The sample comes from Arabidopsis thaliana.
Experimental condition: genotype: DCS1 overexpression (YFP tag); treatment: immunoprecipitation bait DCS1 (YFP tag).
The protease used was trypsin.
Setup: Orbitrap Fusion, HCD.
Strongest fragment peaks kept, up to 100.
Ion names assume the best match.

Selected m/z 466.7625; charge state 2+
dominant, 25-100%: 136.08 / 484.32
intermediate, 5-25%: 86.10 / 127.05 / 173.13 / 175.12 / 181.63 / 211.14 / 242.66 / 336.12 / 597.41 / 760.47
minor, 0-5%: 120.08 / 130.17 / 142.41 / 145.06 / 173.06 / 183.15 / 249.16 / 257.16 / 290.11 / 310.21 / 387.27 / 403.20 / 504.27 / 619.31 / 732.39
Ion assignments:
175.12 y1
387.27 y3
484.32 y4
242.66 y4 2+
597.41 y5
760.47 y6
173.06 b2
336.12 b3
257.16 y2-NH3
145.06 a2
183.15 int(LP-CO)
211.14 int(LP)
310.21 int(PIV)
86.10 imm(L/I)
136.08 imm(Y)
Matches:
1. GDYLPIVR [near certain, 99%]
Formula: C43H69N11O12 | Theoretical neutral mass: 931.5127 Da | Precursor mass error: -2.4 ppm | Matched intensity: 84% | Bond coverage: 5 of 7 | Residues the ladder does not order: G1-D2, I6-V7